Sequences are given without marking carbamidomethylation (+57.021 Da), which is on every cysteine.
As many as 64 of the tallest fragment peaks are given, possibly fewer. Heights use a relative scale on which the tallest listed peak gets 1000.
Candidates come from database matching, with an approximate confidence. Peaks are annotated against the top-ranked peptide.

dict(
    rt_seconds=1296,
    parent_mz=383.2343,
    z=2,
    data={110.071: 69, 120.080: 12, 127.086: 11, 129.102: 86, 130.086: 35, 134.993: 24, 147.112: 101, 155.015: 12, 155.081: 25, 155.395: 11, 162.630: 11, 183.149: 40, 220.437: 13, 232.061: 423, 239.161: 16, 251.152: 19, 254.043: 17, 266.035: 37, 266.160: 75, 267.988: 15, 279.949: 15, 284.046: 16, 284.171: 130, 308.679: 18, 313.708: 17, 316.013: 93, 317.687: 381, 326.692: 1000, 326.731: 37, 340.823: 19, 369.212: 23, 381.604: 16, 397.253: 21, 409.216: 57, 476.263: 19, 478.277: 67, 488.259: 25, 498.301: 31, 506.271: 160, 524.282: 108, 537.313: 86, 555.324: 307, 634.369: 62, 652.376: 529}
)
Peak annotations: 147.112 y1 +K; 284.171 y2 +H; 397.253 y3 +L; 498.301 y4 +T; 555.324 y5 +G; 652.376 y6 +P; 326.692 y6 2+; 369.212 b4; 129.102 y1-H2O; 130.086 y1-NH3; 266.160 y2-H2O; 537.313 y5-H2O; 634.369 y6-H2O; 317.687 y6-H2O 2+; 183.149 a2; 127.086 internal PG-CO; 155.081 internal PG; 409.216 internal GTLH; 506.271 internal PGTLH; 110.071 imm H
Matches:
- IPGTLHK 0.99
Formula: C35H60N10O9
Calculated monoisotopic mass: 764.4545 Da
Bond coverage: 6 of 6
Protein: DEP domain-containing protein 7 (DEPDC7, Q96QD5)
Organism: Homo sapiens

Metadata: organism=Homo sapiens. Enzyme used for proteolysis: trypsin. Fragmentation: HCD.